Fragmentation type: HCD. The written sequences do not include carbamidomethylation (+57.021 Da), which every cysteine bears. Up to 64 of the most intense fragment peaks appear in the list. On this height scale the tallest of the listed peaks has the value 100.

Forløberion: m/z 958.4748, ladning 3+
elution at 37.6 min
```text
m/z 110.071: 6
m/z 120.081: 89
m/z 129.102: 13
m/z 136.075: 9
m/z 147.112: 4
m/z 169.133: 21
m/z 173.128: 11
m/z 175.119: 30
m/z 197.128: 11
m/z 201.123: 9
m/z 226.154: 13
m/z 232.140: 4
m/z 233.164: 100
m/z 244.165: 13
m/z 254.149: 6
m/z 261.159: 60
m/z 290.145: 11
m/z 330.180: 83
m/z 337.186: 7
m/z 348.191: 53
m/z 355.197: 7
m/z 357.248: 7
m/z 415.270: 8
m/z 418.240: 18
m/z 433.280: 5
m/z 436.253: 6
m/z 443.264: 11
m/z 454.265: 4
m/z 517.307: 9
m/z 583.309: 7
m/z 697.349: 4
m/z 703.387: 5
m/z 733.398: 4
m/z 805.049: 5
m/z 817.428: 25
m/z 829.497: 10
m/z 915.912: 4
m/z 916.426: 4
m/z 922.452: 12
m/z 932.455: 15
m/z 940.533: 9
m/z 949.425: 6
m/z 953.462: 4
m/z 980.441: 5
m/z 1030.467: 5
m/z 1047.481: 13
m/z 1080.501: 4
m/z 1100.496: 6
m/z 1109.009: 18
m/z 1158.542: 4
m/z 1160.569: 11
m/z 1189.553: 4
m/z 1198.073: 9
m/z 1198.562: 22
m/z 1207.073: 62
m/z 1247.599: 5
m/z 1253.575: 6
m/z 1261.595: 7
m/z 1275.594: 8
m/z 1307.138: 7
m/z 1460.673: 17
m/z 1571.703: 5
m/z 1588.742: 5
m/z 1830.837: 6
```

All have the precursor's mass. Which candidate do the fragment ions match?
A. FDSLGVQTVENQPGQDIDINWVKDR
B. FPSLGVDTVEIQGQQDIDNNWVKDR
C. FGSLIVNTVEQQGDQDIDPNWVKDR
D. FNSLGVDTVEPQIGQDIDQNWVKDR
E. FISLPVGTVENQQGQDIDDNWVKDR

The answer is E, FISLPVGTVENQQGQDIDDNWVKDR.

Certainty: near certain
Explained peaks: 120.081 imm F, 169.133 int. PV-CO, 173.128 int. IS-CO, 175.119 y1, 197.128 int. PV, 201.123 int. IS, 233.164 a2, 254.149 int. PVG, 261.159 b2, 290.145 y2, 330.180 b3-H2O, 348.191 b3, 355.197 int. PVGT, 418.240 y3, 443.264 b4-H2O, 454.265 int. PVGTV, 517.307 y4, 583.309 int. PVGTVE, 703.387 y5, 817.428 y6, 915.912 y15 2+, 932.455 y7, 980.441 y16 2+, 1047.481 y8, 1080.501 y18 2+, 1100.496 y19-NH3 2+, 1109.009 y19 2+, 1158.542 y20 2+, 1160.569 y9, 1198.073 y21-H2O 2+, 1198.562 y21-NH3 2+, 1207.073 y21 2+, 1275.594 y10, 1307.138 y23 2+, 1460.673 y12, 1571.703 y13-NH3, 1588.742 y13, 1830.837 y15